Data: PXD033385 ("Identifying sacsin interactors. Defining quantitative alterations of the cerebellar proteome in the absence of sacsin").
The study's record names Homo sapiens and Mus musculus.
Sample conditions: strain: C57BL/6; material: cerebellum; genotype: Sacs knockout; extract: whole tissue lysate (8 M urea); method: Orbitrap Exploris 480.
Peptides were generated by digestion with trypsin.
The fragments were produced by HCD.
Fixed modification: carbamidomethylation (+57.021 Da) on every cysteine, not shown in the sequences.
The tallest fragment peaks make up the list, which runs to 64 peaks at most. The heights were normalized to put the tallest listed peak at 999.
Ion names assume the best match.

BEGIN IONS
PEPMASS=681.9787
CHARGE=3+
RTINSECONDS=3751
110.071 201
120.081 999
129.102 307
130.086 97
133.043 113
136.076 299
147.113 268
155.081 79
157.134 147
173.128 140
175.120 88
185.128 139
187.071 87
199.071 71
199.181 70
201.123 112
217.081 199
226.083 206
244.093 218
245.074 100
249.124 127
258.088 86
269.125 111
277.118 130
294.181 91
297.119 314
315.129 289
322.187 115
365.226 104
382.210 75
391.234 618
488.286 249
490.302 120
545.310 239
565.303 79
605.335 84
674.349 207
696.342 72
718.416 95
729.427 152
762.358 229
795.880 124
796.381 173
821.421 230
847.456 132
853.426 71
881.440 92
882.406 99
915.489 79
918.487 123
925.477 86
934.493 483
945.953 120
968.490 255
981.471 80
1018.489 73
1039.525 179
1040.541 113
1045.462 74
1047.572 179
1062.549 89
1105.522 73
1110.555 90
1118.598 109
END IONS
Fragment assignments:
* 147.11 = y1
* 294.18 = y2
* 391.23 = y3
* 488.29 = y4
* 545.31 = y5
* 674.35 = y6
* 821.42 = y7
* 968.49 = y8
* 1039.53 = y9
* 1110.56 = y10
* 185.13 = b2
* 129.10 = y1-H2O
* 130.09 = y1-NH3
* 157.13 = a2
* 120.08 = Imm-F
* 133.04 = Imm-C(cam)
Assignment: LATGSDDNCAAFFEGPPFK
Confidence: 0.90
Alternatives: none
Modifications: only the fixed ones
Calculated mass: 2042.9044 Da
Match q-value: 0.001
Precursor neutral mass: 2042.914 Da
Order taken from the database: L1-A2, T3-C9
Probable co-eluting peptide: ENALSELDVPFK, 2+, precursor 681.35. Ions: b2 244.09, b3 315.13, y4 490.30, y6 718.42, y7 847.46, y8 934.49, y9 1047.57